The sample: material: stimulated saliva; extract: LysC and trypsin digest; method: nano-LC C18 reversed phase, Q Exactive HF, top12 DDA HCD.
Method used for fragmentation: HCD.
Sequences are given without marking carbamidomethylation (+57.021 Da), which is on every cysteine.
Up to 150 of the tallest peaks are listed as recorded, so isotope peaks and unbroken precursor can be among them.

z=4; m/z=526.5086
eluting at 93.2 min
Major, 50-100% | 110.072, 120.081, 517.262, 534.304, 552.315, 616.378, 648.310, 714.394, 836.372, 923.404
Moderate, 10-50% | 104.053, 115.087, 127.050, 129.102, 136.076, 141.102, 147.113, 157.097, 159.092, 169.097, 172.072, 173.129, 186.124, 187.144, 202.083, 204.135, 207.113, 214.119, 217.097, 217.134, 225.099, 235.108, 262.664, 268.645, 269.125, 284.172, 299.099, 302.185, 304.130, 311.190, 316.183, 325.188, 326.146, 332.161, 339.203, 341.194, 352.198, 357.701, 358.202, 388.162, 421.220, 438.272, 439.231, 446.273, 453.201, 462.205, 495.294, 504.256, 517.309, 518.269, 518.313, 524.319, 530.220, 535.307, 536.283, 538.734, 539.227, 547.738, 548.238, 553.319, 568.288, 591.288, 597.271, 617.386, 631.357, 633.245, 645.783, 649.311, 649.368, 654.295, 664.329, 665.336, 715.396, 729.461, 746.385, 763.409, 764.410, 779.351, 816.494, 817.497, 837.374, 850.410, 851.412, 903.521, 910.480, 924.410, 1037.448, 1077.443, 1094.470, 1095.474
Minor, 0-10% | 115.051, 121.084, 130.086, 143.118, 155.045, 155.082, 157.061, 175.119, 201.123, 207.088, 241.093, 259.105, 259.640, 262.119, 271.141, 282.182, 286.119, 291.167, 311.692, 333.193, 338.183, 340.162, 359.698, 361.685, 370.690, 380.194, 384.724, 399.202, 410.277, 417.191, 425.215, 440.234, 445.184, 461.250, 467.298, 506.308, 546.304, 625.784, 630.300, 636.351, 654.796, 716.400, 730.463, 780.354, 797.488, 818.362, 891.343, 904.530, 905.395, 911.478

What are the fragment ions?
y1 147.113
y2 204.135
y3 341.194
y4 504.256
y5 591.288
y6 648.310
y7 779.351
y8 836.372
y9 923.404
y9++ 462.205
y10 1037.448
y11 1094.470
y11++ 547.738
y12++ 597.271
y13++ 625.784
y14++ 654.295
y19+++ 630.300
b3 352.198
b4 439.231
b5 552.315
b6 649.368
b6++ 325.188
b9 910.480
y1-H2O 129.102
y1-NH3 130.086
y2-H2O 186.124
y8-H2O 818.362
y9-H2O 905.395
y9-H2O++ 453.201
y11-NH3 1077.443
y11-H2O++ 538.734
y11-NH3++ 539.227
y14-NH3++ 645.783
b4-H2O 421.220
b5-H2O 534.304
b6-H2O 631.357
b6-H2O++ 316.183
a2 187.144
a5 524.319
internal GG 115.051
internal GV 157.097
internal GN 172.072
internal SL-CO 173.129
internal SL 201.123
internal NS 202.083
internal HS-H2O 207.088
internal GGV 214.119
internal HS 225.099
internal GNS-H2O 241.093
internal GNS 259.105
internal FGG 262.119
internal VGN 271.141
internal LHS 338.183
internal SYH 388.162
internal GSYH 445.184
Imm-M 104.053
Imm-H 110.072
Imm-F 120.081
Imm-Y 136.076
Imm-F M+1 121.084
b4 M+1 440.234
b5-H2O M+1 535.307
y11++ M+1 548.238
b5 M+1 553.319
y6 M+1 649.311
y14++ M+1 654.796
y7 M+1 780.354
y8 M+1 837.374
b9 M+1 911.478
y9 M+1 924.410
y11 M+1 1095.474

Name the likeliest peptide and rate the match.
TLHSLPFGGVGNSGMGSYHGK (very high, 99%)

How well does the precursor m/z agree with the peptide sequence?
Error +2.3 ppm vs. calculated m/z 526.5074.

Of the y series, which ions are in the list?
y1, y2, y3, y4, y5, y6, y7, y8, y9, y10, y11, y12, y13, y14 and y19.

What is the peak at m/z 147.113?
The ion y1 gives the peak at m/z 147.113; it corresponds to the last residue (K), charge 1+.

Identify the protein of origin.
Aldehyde dehydrogenase, dimeric NADP-preferring (ALDH3A1, P30838), residues 396 to 416.